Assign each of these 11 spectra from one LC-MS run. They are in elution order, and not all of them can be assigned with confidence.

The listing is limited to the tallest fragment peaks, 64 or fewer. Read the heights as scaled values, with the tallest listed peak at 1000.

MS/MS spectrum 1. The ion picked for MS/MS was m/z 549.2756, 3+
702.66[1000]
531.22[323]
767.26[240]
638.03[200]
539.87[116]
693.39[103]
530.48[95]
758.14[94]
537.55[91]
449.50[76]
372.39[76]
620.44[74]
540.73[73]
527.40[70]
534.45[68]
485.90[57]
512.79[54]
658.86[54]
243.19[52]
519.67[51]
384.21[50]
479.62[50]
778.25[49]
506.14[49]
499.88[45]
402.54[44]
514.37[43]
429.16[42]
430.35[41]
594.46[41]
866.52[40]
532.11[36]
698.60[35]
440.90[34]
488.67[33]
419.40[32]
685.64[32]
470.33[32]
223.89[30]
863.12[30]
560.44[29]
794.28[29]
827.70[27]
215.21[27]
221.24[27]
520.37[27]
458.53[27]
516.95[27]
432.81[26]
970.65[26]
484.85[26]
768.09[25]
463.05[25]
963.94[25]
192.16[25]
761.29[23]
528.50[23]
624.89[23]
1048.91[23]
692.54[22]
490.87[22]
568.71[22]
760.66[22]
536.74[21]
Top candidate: IEESTETLNSRGPGR
Reliability: fairly high
Modified residues: none; Formula: C66H112N22O27; Stretches of unproven order: T5-R15
Ions assigned: {"243.19": "b2", "594.46": "y11²⁺", "638.03": "y12²⁺", "693.39": "y13-H2O²⁺", "702.66": "y13²⁺", "758.14": "y14-H2O²⁺", "767.26": "y14²⁺"}

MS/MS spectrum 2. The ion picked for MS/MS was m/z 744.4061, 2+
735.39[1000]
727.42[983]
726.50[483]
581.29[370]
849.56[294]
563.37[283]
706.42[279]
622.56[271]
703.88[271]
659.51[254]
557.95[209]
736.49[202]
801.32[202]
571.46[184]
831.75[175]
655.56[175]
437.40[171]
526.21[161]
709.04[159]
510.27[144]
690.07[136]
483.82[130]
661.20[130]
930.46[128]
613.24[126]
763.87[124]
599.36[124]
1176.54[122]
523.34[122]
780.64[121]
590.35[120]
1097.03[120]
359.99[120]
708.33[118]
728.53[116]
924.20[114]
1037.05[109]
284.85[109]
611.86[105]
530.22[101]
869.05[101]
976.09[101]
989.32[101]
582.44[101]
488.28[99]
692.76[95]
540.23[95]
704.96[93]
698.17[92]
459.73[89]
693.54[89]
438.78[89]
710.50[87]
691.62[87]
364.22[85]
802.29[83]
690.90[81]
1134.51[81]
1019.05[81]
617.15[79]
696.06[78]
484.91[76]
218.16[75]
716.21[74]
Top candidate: no peptide assigned

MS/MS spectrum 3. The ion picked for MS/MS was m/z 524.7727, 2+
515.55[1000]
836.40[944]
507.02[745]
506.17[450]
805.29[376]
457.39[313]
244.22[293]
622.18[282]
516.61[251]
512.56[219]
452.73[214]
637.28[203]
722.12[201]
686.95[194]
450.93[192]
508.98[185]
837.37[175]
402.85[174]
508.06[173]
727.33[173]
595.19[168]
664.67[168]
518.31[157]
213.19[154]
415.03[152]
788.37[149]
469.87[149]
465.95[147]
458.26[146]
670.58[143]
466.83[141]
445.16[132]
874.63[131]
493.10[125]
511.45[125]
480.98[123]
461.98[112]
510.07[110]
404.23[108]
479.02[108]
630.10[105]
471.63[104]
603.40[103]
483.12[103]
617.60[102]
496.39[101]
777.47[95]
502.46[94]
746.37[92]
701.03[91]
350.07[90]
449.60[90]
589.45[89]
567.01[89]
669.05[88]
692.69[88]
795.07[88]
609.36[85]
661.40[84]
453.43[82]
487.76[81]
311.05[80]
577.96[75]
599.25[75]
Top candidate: unknown

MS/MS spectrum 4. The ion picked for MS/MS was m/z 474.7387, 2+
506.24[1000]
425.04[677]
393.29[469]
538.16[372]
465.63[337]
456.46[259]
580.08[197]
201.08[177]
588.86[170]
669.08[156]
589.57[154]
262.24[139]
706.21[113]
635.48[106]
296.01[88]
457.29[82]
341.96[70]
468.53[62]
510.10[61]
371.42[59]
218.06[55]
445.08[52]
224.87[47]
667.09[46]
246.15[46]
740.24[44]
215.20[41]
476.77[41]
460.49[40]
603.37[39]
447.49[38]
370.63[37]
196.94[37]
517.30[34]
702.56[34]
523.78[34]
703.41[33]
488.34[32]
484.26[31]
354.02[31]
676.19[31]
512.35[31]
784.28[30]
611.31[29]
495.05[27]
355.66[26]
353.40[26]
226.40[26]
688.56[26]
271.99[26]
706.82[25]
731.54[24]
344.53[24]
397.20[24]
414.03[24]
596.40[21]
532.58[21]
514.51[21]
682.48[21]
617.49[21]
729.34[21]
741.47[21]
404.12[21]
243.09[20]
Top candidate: EIAEIMDK
Reliability: fairly high
Modified residues: none; Formula: C40H69N9O15S; Stretches of unproven order: E1-I2, D7-K8
Ions assigned: {"215.20": "a2", "243.09": "b2", "262.24": "y2", "393.29": "y3", "465.63": "precursor-H2O²⁺", "488.34": "y4-H2O", "506.24": "y4", "635.48": "y5", "706.21": "y6"}

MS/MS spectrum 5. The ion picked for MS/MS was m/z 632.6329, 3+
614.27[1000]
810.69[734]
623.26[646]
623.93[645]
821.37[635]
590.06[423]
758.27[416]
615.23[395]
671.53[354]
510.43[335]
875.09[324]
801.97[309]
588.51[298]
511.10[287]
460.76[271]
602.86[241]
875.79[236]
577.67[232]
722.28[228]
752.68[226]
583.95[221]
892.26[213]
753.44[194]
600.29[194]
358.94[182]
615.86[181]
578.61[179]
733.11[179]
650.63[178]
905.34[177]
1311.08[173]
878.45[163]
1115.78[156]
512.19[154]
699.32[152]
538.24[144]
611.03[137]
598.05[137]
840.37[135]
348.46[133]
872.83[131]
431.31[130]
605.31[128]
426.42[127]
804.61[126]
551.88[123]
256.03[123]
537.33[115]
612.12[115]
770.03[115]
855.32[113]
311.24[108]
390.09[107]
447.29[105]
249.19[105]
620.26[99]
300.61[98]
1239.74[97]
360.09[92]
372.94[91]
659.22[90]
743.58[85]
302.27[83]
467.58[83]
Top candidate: FEDYHGEPAKNAGVSFK
Reliability: fairly high
Modified residues: none; Formula: C86H122N22O27; Stretches of unproven order: D3-Y4, G6-E7, P8-K10, N11-A12, G13-V14
Ions assigned: {"249.19": "a2", "537.33": "y5", "583.95": "y16³⁺ or b16³⁺", "602.86": "y12²⁺", "671.53": "y13²⁺", "722.28": "y7", "758.27": "b14²⁺", "801.97": "b15²⁺", "810.69": "y15²⁺", "875.09": "y16²⁺", "875.79": "b16²⁺", "878.45": "b7"}

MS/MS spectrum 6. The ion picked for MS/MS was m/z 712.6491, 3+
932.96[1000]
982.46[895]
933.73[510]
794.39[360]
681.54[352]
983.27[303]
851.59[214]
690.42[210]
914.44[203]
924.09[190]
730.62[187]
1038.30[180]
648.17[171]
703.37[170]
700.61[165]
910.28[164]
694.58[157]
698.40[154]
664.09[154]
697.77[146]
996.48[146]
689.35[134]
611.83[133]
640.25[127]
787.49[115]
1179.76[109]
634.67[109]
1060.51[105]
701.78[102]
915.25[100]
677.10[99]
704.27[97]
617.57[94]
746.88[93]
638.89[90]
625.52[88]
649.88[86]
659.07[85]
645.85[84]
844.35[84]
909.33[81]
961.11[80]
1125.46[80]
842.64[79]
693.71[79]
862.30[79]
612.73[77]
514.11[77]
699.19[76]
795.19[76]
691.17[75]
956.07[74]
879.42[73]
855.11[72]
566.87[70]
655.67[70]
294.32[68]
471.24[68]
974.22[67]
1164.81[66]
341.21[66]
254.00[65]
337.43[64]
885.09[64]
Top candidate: ATVYDGSYHEVDSSEMAFK
Reliability: fairly high
Modified residues: none; Formula: C93H134N22O34S; Stretches of unproven order: D5-Y8, H9-V11, D12-S14, E15-A17, F18-K19
Ions assigned: {"254.00": "b3-H2O", "294.32": "y2", "611.83": "b11²⁺", "625.52": "y5", "640.25": "y11²⁺", "689.35": "y18³⁺", "851.59": "y15²⁺", "914.44": "y8", "915.25": "y8+i", "924.09": "y16-H2O²⁺", "932.96": "y16²⁺", "982.46": "y17²⁺", "996.48": "y9-NH3", "1125.46": "y10-NH3"}

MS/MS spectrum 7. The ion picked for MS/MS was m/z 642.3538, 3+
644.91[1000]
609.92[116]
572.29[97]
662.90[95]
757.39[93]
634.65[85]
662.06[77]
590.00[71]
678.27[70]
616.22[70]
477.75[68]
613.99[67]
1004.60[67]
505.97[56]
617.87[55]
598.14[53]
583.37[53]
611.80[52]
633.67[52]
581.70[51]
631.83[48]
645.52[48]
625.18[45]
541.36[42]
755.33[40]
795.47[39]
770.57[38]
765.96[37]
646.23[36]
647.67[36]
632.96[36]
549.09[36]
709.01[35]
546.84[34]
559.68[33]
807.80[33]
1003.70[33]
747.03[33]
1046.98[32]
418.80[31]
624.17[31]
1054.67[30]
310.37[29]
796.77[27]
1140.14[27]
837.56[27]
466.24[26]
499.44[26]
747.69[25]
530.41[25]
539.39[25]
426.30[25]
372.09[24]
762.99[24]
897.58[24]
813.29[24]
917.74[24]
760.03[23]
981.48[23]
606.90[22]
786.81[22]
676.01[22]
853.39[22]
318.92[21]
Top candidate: no peptide assigned

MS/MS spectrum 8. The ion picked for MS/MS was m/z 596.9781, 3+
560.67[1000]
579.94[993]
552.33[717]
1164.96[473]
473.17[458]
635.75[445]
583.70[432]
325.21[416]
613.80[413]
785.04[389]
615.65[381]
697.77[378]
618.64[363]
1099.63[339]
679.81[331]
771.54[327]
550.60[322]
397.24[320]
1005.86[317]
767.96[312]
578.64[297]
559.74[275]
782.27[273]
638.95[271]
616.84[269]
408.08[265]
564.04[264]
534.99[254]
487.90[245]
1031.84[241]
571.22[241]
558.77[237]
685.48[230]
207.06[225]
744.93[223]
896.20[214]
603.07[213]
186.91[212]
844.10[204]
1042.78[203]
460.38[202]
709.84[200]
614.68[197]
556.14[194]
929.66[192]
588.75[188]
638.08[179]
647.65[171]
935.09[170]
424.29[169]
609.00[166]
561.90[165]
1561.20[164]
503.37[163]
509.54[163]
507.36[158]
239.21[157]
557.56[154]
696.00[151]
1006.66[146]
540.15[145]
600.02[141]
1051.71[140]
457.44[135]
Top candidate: unknown

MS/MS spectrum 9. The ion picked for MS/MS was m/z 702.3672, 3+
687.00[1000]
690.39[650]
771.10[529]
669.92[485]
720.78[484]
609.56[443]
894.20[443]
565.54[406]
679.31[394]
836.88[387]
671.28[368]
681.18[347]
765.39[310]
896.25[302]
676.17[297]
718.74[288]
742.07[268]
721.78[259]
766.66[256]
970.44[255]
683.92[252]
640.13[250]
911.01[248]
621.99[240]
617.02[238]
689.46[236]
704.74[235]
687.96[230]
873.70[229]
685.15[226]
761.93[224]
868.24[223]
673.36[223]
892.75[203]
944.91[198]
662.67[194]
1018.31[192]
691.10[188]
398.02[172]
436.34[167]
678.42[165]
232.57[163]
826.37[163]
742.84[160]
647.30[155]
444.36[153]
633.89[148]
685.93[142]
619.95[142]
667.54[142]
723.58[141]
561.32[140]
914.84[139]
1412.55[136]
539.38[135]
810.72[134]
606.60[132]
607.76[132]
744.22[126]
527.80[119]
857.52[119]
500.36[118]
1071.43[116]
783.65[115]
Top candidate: IGTSAIKIQDAIESLEDC(+71.04)K
Reliability: medium
Ions assigned: {"436.34": "y3", "565.54": "y4", "606.60": "b12²⁺", "671.28": "b7 or b13²⁺", "678.42": "y5", "761.93": "b15-H2O²⁺", "765.39": "y6", "771.10": "b15²⁺", "826.37": "b16-H2O²⁺", "894.20": "y7"}

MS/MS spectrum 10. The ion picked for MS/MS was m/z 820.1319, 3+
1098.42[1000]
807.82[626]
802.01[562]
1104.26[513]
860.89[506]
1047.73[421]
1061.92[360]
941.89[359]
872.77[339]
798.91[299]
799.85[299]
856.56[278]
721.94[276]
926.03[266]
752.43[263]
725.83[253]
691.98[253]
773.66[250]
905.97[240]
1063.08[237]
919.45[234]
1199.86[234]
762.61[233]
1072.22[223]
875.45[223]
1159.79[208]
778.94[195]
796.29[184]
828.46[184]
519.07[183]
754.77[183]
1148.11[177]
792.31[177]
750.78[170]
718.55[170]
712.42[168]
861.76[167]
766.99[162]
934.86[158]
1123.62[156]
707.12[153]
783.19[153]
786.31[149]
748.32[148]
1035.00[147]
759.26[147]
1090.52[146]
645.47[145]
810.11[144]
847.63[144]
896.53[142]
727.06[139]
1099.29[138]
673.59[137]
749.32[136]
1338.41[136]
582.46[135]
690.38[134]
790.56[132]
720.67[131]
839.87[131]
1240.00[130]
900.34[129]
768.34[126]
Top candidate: no reliable match

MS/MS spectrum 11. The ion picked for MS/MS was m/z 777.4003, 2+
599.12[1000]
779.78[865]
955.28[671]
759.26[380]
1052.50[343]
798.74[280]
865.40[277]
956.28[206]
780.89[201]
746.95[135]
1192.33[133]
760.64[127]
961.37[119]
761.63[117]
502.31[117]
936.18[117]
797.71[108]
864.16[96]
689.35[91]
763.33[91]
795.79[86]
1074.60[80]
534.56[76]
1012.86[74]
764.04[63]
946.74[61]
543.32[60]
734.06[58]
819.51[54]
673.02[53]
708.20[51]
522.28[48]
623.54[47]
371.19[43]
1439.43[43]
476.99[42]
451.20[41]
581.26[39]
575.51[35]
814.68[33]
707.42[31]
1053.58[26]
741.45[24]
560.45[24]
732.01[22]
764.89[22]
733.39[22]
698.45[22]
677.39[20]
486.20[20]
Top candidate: none found

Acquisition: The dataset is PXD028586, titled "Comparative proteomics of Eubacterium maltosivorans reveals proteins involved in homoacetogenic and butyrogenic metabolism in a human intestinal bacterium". The specimen is from Eubacterium maltosivorans. Recorded for this sample: material: cells; time: late exponential phase. Digestion enzyme: trypsin. Fragmentation was carried out by CID, with LTQ Orbitrap as the instrument. The fragment scans are low resolution (about ±0.5 m/z).